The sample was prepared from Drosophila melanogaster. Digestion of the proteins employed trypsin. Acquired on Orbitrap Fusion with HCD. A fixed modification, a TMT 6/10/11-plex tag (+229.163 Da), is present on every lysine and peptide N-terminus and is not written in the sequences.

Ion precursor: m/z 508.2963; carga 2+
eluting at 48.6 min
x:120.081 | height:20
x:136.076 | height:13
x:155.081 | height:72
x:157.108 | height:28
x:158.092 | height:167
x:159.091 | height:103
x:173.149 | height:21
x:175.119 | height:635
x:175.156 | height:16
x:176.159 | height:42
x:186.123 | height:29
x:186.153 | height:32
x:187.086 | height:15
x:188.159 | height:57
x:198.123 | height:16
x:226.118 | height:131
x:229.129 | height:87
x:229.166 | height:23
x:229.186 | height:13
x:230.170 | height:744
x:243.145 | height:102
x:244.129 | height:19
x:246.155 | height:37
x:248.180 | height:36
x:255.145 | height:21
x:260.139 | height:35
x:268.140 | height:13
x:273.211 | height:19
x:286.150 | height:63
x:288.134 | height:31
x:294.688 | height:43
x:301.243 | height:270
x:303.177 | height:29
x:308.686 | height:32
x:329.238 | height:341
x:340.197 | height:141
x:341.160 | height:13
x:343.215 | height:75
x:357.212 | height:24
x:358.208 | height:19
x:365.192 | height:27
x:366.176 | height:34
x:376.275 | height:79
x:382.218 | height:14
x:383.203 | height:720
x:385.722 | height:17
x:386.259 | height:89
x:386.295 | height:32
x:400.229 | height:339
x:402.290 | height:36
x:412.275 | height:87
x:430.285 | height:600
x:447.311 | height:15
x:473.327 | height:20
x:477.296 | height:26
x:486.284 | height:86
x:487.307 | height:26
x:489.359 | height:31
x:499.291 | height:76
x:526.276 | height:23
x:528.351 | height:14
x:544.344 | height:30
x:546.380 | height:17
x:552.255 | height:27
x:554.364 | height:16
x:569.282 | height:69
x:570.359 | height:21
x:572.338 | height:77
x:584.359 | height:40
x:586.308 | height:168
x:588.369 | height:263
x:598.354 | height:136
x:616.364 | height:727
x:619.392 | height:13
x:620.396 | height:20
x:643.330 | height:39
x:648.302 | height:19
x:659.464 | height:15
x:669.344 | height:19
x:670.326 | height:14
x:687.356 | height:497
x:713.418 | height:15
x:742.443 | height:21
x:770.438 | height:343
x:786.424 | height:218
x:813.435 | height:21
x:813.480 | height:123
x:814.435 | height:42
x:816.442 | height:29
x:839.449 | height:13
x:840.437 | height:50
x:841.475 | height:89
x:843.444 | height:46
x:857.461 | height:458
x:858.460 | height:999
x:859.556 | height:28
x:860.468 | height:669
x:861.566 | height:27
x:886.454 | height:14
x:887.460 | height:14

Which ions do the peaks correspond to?
ion	m/z
y1+	175.119
y2+	246.155
y3+	303.177
y4+	400.229
y5+	586.308
y6+	687.356
b1+	329.238
b2+	430.285
b3+	616.364
b4+	713.418
b5+	770.438
b6+	841.475
y1-H2O+	157.108
y1-NH3+	158.092
y2-NH3+	229.129
y3-NH3+	286.150
y4-H2O+	382.218
y4-NH3+	383.203
y5-NH3+	569.282
y6-H2O+	669.344
y6-NH3+	670.326
b2-H2O+	412.275
b3-H2O+	598.354
a1+	301.243
a2+	402.290
a3+	588.369
a5+	742.443
a6+	813.480
parent-H2O++	499.291
internal-PG	155.081
internal-PGA	226.118
internal-TW-CO	260.139
internal-TW	288.134
internal-WPG	341.160
imm(W)	159.091
cleaved tag	230.170

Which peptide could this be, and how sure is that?
#1 VTWPGAR (0.99)